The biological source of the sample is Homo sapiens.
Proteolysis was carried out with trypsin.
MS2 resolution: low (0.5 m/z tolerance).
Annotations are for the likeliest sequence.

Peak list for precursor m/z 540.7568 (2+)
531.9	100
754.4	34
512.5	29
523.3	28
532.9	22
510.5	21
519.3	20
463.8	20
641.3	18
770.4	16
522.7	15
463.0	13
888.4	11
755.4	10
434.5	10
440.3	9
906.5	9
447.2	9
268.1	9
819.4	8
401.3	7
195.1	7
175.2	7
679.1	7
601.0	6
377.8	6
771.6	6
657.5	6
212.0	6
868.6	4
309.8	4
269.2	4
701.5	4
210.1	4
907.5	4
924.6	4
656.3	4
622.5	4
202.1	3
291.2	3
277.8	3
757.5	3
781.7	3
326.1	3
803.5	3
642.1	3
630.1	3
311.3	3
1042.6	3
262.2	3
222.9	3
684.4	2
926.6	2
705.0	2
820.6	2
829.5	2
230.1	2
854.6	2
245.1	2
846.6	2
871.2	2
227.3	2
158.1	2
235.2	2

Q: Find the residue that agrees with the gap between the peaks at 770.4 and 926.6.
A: The gap is 156.2, which matches arginine (R), residue mass 156.1.

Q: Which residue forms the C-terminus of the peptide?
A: R, arginine.

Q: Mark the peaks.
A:
y1: 175.2
y2: 262.2
y4: 512.5
y5: 641.3
y6: 770.4
y7: 926.6
y7(2+): 463.8
b2: 311.3
b3: 440.3
b5: 656.3
b6: 819.4
b7: 906.5
y1-NH3: 158.1
y2-NH3: 245.1
b7-H2O: 888.4
precursor-H2O(2+): 531.9
y5+i: 642.1
y6+i: 771.6
b7+i: 907.5

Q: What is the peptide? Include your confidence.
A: [Delta:H(2)C(2)]-QREESYSR (prob. 90%)

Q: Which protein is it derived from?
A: Splicing factor, proline- and glutamine-rich (SFPQ, P23246), residues 592 to 599.

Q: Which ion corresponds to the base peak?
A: The signal at m/z 531.9 corresponds to precursor-H2O(2+), namely the whole peptide after loss of water.

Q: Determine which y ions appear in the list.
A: y1, y2, y4, y5, y6 and y7.